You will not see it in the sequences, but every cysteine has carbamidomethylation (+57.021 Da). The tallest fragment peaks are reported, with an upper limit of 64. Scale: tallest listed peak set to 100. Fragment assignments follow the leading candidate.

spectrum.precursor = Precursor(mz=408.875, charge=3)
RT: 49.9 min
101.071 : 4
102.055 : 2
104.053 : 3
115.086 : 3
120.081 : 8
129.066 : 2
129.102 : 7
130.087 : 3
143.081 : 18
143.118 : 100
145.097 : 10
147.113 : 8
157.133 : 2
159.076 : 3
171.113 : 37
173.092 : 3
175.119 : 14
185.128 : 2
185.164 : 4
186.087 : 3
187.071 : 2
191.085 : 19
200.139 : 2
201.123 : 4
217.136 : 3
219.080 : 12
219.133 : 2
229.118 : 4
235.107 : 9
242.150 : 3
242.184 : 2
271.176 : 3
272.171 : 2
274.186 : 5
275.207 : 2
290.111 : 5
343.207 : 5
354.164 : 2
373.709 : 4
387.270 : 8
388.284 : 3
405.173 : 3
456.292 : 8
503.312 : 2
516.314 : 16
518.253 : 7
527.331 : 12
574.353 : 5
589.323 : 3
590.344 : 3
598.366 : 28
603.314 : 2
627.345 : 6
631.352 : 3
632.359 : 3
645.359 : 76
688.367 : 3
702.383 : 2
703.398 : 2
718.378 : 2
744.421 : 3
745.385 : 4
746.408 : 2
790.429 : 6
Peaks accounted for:
  147.113 y1+ +K
  275.207 y2+ +K
  632.359 y5+ +DEL
  703.398 y6+ +A
  790.429 y7+ +S
  173.092 b2+ +TA
  129.102 y1-H2O+
  130.087 y1-NH3+
  518.253 y9-NH3++
  145.097 a2+
  102.055 imm(E)
  120.081 imm(F)
Best hit: TADFSADELKK (confidence 0.90)
Chemical formula: C53H85N13O20 | Share of listed intensity explained: 12% | Bonds covered: 6 of 10 | Neutral mass: 1223.603 Da | Order not fixed by the main ion series: T1-A2, D3-F4, D7-L9

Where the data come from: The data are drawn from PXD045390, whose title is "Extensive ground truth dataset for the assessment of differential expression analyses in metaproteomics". Digestion was done with trypsin. Instrument and fragmentation method: Orbitrap Exploris 480, HCD.